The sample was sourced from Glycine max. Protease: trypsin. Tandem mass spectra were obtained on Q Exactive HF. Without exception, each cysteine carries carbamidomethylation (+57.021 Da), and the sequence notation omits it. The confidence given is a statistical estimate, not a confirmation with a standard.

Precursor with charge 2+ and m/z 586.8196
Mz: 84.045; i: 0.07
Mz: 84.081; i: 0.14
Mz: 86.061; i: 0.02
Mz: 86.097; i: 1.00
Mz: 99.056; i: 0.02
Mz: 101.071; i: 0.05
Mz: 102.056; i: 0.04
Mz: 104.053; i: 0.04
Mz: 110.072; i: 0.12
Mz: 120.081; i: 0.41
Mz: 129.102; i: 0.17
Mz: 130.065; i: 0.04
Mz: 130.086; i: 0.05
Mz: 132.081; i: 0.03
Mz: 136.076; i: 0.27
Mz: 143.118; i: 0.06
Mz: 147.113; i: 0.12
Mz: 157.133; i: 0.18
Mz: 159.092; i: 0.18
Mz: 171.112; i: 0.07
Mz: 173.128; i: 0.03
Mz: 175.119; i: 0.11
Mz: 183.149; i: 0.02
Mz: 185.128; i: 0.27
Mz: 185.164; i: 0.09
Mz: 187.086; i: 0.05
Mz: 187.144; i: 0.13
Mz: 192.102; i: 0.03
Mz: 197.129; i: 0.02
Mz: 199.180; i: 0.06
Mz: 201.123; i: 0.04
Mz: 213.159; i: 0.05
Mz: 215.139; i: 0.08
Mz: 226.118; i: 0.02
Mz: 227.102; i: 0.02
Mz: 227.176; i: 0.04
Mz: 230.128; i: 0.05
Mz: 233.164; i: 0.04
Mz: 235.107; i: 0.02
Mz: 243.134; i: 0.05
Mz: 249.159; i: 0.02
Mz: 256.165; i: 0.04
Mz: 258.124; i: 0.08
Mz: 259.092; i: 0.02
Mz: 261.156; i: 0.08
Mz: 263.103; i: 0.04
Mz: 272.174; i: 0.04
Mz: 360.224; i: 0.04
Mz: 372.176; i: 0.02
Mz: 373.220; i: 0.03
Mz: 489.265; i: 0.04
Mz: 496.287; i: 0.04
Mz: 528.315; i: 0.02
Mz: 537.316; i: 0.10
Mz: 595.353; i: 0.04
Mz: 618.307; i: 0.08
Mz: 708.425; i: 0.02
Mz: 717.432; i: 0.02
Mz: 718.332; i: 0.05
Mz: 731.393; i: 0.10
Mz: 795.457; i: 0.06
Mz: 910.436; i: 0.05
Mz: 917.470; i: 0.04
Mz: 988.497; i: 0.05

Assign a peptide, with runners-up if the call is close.
LAAWIEEVNK, 99%

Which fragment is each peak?
Imm-E-H2O (84.045), Imm-K-NH3 (84.081), Imm-L/I (86.097), Imm-E (102.056), y1-H2O (129.102), y1-NH3 (130.086), y1 (147.113), a2 (157.133), Imm-W (159.092), b2 (185.128), internal-IE-CO (215.139), internal-AW-CO (230.128), internal-IE (243.134), b3 (256.165), internal-AW (258.124), internal-EE (259.092), y2 (261.156), y3 (360.224), internal-IEE (372.176), y4 (489.265), b5-H2O (537.316), y5 (618.307), y6 (731.393), y7 (917.470)